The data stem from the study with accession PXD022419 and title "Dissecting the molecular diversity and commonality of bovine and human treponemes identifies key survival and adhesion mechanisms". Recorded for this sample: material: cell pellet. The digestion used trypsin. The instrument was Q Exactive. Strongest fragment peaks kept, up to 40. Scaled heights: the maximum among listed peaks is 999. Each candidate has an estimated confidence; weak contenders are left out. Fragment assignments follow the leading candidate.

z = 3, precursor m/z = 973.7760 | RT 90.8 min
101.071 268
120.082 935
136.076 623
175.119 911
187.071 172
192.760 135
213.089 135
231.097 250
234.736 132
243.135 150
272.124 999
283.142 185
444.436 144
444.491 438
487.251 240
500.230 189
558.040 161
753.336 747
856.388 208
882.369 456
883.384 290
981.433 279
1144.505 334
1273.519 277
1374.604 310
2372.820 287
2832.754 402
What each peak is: 175.119 y1 +R | 283.142 y4++ +QFD | 753.336 y6 +GM | 882.369 y7 +E | 981.433 y8 +V | 1144.505 y9 +Y | 1374.604 y11 +TE | 272.124 b3 +DGV | 500.230 b5 +ID | 856.388 b9 | 187.071 internal GE | 213.089 internal ET-H2O | 231.097 internal ET | 101.071 immonium Q | 120.082 immonium F | 136.076 immonium Y
Potential peptides: {"DGVIDVGEAQTMETVTEYVEGMQFDR": "good"}
Chemical formula: C123H191N31O47S2
Mass error: +3.8 ppm
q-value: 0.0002
Order taken from the database: D1-V3, I4-D5, V6-A9, Q10-V15, T16-E17, G21-M22, Q23-D25